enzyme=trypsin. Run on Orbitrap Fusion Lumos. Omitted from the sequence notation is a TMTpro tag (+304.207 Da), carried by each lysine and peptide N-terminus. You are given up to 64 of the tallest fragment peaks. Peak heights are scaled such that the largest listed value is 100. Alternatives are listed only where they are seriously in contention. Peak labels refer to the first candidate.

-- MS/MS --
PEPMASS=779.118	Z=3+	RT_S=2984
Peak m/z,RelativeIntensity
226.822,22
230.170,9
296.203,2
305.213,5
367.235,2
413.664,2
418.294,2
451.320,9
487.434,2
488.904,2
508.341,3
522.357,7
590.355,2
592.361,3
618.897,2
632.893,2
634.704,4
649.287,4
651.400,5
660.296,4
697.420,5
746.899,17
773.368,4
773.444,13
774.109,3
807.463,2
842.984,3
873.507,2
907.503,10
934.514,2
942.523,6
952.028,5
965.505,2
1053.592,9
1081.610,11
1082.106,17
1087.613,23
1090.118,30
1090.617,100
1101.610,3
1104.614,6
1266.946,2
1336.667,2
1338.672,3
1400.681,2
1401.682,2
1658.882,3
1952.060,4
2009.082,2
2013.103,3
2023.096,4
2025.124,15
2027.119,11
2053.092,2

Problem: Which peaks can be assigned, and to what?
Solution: prec-NH3+++ 773.444 | b10++ 907.503 | y1 451.320 | y2 522.357 | y6 942.523 | y3 651.400 | intact tag 305.213 | b6++ 697.420 | y11+++ 634.704 | b9++ 842.984 | b2 590.355 | y10++ 873.507 | b8++ 807.463 | b5++ 632.893 | b11-NH3++ 934.514

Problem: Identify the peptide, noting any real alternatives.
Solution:
1) EREKLEGYAEAK, 0.99